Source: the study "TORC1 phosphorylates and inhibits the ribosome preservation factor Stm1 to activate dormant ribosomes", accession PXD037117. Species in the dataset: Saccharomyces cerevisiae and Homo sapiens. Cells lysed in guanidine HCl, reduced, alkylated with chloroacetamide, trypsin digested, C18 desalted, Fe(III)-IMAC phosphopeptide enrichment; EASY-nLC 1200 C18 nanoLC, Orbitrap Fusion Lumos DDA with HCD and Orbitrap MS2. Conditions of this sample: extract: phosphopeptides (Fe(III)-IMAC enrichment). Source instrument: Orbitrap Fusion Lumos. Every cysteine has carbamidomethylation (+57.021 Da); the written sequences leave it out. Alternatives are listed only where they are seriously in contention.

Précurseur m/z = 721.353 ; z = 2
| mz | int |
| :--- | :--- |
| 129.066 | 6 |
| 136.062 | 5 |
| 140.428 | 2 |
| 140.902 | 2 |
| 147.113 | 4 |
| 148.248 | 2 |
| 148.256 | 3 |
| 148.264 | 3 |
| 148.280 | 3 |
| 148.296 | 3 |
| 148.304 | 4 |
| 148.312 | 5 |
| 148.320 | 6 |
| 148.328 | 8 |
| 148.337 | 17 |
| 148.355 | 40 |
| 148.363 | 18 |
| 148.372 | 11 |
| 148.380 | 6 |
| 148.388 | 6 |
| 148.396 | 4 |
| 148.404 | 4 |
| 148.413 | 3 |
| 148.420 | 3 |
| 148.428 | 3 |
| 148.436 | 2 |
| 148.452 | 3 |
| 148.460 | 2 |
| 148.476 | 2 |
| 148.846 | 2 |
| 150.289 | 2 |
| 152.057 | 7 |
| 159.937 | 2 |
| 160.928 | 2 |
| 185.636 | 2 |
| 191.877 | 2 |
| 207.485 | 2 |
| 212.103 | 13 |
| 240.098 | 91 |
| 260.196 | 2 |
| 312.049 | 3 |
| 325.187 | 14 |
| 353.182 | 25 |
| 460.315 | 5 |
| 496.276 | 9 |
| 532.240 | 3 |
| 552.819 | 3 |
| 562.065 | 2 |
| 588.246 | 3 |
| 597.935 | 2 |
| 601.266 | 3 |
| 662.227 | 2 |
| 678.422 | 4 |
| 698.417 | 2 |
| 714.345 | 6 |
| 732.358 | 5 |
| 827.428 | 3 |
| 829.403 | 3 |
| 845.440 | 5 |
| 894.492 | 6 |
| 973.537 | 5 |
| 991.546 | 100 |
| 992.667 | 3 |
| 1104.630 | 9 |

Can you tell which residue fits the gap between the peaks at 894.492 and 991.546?
A gap of 97.054 fits proline (P), residue mass 97.053.

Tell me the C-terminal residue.
Lysine (K).

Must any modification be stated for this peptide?
Yes. To be listed: acetylation on the N-terminus and phosphorylation on S1.

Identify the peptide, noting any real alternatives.
[+42.0106]-S[+79.9663]QLPTDFASLIK, 0.99

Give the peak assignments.
y1 at 147.113; y2 at 260.196; y4 at 460.315; y6 at 678.422; y8 at 894.492; y9 at 991.546; y9++ at 496.276; y10 at 1104.630; y10++ at 552.819; y9-H2O at 973.537; b2-H3PO4 at 240.098; b3-H3PO4 at 353.182; int PTDFA at 532.240